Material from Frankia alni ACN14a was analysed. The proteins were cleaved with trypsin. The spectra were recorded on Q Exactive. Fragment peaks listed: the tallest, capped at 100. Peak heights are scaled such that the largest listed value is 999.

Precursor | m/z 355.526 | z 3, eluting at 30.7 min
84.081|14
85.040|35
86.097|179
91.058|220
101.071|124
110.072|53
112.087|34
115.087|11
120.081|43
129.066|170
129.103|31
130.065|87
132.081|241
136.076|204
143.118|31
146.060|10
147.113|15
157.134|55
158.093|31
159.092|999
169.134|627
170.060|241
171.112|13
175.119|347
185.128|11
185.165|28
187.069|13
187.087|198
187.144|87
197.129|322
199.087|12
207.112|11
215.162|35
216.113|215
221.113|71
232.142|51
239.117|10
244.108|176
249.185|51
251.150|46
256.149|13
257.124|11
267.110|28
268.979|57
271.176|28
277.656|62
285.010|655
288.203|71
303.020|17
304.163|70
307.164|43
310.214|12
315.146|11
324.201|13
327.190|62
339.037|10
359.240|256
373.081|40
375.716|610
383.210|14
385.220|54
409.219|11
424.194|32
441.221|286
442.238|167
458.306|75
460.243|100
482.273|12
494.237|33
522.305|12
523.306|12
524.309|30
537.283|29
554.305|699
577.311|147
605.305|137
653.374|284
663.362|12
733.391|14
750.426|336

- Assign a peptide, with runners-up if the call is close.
  AGWPVIHER (99%)

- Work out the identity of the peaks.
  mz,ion
86.10,immonium L/I
101.07,a2+
110.07,immonium H
112.09,immonium R-NH3
129.07,b2+
158.09,y1-NH3+
159.09,immonium W
169.13,PV-CO internal
175.12,y1+
197.13,PV internal
216.11,GW-CO internal
221.11,y3++
244.11,GW internal
251.15,IH internal
267.11,HE internal
277.66,y4++
304.16,y2+
310.21,PVI internal
315.15,b3+
327.19,y5++
375.72,y6++
383.21,WPV internal
424.19,y3-NH3+
441.22,y3+
460.24,y7-NH3++
537.28,y4-NH3+
554.31,y4+
653.37,y5+
750.43,y6+

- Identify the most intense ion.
  The peak at m/z 159.092 comes from immonium W, that is, the immonium ion of tryptophan.

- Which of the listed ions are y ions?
  y1, y2, y3, y4, y5 and y6.